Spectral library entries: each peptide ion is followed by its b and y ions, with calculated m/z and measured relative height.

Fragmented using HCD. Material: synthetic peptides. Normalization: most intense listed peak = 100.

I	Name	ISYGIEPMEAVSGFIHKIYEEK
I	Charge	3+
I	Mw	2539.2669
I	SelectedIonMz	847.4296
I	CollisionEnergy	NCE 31
mz;relative abundance (%);annotation
147.113;12;y1
201.123;27;b2
276.155;5;y2
421.208;17;b4
568.261;15;y4
675.856;8;y11 2+
681.345;7;y5
760.909;6;y13 2+
809.440;8;y6
825.430;10;y14 2+
890.951;8;y15 2+
930.472;12;b17 2+
939.477;100;y16 2+
946.499;12;y7
1003.998;32;y17 2+
1059.583;7;y8
1060.540;16;y18 2+
1089.051;20;y19 2+
1170.583;11;y20 2+
1214.099;13;y21 2+
1263.673;12;y10
1350.705;12;y11
1449.774;9;y12

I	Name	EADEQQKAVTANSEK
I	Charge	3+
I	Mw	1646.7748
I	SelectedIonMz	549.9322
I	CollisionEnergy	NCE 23
mz;relative abundance (%);annotation
147.113;1;y1
201.087;3;b2
274.637;1;y5 2+
276.155;1;y2
316.114;1;b3
325.161;17;y6 2+
363.187;2;y3
374.695;7;y7 2+
410.214;1;y8 2+
415.188;1;b7 2+
445.157;1;b4
450.707;5;b8 2+
474.261;8;y9 2+
477.230;14;y4
500.241;2;b9 2+
548.267;21;y5
550.765;1;b10 2+
573.215;1;b5
602.320;11;y11 2+
649.315;100;y6
666.841;7;y12 2+
701.274;1;b6
724.355;26;y13 2+
748.384;24;y7
759.873;4;y14 2+
819.421;6;y8
829.369;1;b7
900.406;3;b8
999.474;1;b9

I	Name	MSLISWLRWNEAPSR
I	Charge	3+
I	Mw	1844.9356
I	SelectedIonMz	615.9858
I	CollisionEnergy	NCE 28
mz;relative abundance (%);annotation
175.119;2;y1
219.080;12;b2
332.164;15;b3
359.204;2;y3
430.241;5;y4
445.248;2;b4
508.257;7;y8 2+
564.799;11;y9 2+
657.839;19;y10 2+
673.326;2;y6
701.355;100;y11 2+
708.858;2;b11 2+
757.897;59;y12 2+
814.439;41;y13 2+
857.955;42;y14 2+

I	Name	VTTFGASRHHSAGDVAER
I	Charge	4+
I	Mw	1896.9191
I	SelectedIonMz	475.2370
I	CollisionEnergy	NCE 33
mz;relative abundance (%);annotation
175.119;24;y1
201.123;35;b2
304.162;14;y2
441.217;9;y12 3+
471.225;45;y9 2+
474.267;14;y4
532.926;43;y15 3+
566.608;58;y16 3+
575.276;19;b17 3+
589.294;12;y5
591.294;25;b11 2+
600.291;44;y17 3+
617.805;17;y11 2+
646.315;28;y6
655.323;17;b13 2+
661.321;22;y12 2+
717.353;17;y7
725.351;100;y14 2+
798.885;41;y15 2+
804.385;27;y8
849.409;16;y16 2+

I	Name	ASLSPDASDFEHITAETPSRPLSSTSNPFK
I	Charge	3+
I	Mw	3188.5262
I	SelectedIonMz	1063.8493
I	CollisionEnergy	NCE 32
mz;relative abundance (%);annotation
147.113;31;y1
159.076;41;b2
272.160;48;b3
294.181;13;y2
359.193;67;b4
391.234;100;y3
505.277;12;y4
592.309;12;y5
642.309;10;b7
709.375;17;y13 2+
759.899;42;y14 2+
824.420;8;y15 2+
859.939;19;y16 2+
910.463;64;y17 2+
967.005;33;y18 2+
1035.534;56;y19 2+
1077.557;14;y10
1100.056;33;y20 2+
1173.590;51;y21 2+
1231.103;23;y22 2+
1274.619;26;y23 2+
1310.138;26;y24 2+
1367.651;22;y25 2+
1370.622;9;b13
1400.157;16;b27 2+
1416.178;75;y26 2+
1459.694;22;y27 2+
1518.791;11;y14
1647.834;11;y15
1819.918;21;y17

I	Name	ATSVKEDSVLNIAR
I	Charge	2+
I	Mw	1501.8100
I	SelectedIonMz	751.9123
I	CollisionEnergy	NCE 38
mz;relative abundance (%);annotation
173.092;13;b2
175.119;24;y1
246.156;8;y2
260.124;10;b3
359.193;2;b4
359.240;5;y3
444.251;3;y8 2+
473.283;13;y4
487.287;1;b5
572.820;21;y10 2+
586.367;19;y5
616.330;4;b6
622.354;3;y11 2+
665.870;3;y12 2+
685.436;11;y6
716.394;1;y13 2+
731.357;2;b7
772.468;62;y7
818.389;1;b8
887.495;59;y8
917.457;2;b9
1016.537;100;y9
1144.632;61;y10
1243.700;8;y11
1330.733;8;y12

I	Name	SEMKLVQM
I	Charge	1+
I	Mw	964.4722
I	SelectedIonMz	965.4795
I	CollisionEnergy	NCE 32
mz;relative abundance (%);annotation
217.082;37;b2
278.117;7;y2
348.122;23;b3
476.217;27;b4
589.301;100;b5
618.364;9;y5
688.370;51;b6
749.405;6;y6
816.428;8;b7

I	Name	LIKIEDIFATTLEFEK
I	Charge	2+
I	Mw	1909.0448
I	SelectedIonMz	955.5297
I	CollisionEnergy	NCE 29
mz;relative abundance (%);annotation
147.113;14;y1
227.175;13;b2
276.155;12;y2
355.270;21;b3
423.224;21;y3
468.354;57;b4
552.266;17;y4
597.397;17;b5
665.350;11;y5
712.424;29;b6
766.398;15;y6
825.508;18;b7
842.446;100;y14 2+
867.446;31;y7
898.988;13;y15 2+
938.483;43;y8
1085.551;80;y9
1198.635;27;y10
1313.662;42;y11
1442.705;93;y12
1555.789;61;y13
1683.884;14;y14

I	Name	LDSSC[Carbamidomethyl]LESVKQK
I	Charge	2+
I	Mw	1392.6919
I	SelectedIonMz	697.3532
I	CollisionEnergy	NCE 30
mz;relative abundance (%);annotation
147.113;18;y1
229.118;40;b2
275.171;20;y2
316.150;13;b3
403.182;5;b4
403.266;34;y3
496.266;14;y8 2+
502.335;11;y4
539.782;19;y9 2+
563.213;6;b5
583.298;100;y10 2+
589.367;35;y5
640.811;47;y11 2+
676.297;4;b6
718.409;46;y6
805.340;5;b7
831.493;37;y7
892.372;1;b8
991.524;30;y8
1078.556;19;y9
1119.535;1;b10
1165.588;28;y10
1247.594;8;b11
1280.615;12;y11

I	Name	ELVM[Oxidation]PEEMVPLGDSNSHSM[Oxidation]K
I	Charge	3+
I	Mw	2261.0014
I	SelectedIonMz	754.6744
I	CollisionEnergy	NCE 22
mz;relative abundance (%);annotation
147.113;1;y1
243.134;10;b2
342.202;7;b3
381.180;1;y3
403.677;1;y7 2+
489.238;11;b4
489.701;1;y9 2+
546.243;1;y10 2+
594.769;27;y11 2+
605.271;1;y5
644.304;3;y12 2+
709.824;2;y13 2+
715.333;1;b6
774.345;3;y14 2+
806.346;1;y7
838.866;2;y15 2+
844.376;2;b7
887.393;100;y16 2+
921.373;1;y8
960.910;19;y17 2+
975.416;5;b8
978.395;5;y9
1010.445;8;y18 2+
1074.485;5;b9
1091.479;1;y10
1188.531;17;y11
1287.600;1;y12

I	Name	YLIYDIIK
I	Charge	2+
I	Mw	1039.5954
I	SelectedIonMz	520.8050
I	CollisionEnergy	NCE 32
mz;relative abundance (%);annotation
147.113;8;y1
260.197;18;y2
277.155;44;b2
373.281;12;y3
382.731;1;y6 2+
390.239;2;b3
439.273;1;y7 2+
488.308;13;y4
651.371;46;y5
668.329;1;b5
764.455;100;y6
781.413;1;b6
877.539;23;y7